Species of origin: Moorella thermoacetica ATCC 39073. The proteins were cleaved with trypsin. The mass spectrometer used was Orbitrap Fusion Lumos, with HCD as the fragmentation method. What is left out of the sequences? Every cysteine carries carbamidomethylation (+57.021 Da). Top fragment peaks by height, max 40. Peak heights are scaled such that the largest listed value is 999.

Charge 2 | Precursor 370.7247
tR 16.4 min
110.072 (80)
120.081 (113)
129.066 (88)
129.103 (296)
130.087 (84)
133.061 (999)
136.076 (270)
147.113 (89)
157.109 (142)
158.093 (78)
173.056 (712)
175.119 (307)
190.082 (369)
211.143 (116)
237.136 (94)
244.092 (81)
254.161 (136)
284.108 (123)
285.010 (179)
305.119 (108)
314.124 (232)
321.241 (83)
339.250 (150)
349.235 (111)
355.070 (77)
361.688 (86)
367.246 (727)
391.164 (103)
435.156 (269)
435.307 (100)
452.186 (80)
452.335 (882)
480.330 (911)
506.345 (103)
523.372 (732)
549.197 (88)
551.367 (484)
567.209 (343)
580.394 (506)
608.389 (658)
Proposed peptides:
1) RPIIAGN | near certain, 98%
PTMs: none; Chemical formula: C32H57N11O9; Calculated mass: 739.4341 Da; Backbone bonds with an ion: 5 of 6; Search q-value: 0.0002; Measured neutral mass: 739.435 Da; Termini: one end was not made by the enzyme
Ion assignments: {"y1": 133.06, "b4": 480.33, "a4": 452.34, "a5": 523.37, "b3": 367.25, "y2-NH3": 173.06, "b6": 608.39, "a6": 580.39, "b5": 551.37, "y2": 190.08, "a3": 339.25, "b2": 254.16, "int(PI)": 211.14, "b3-H2O": 349.24, "b2-NH3": 237.14, "int(AG)": 129.07, "y3-NH3": 244.09}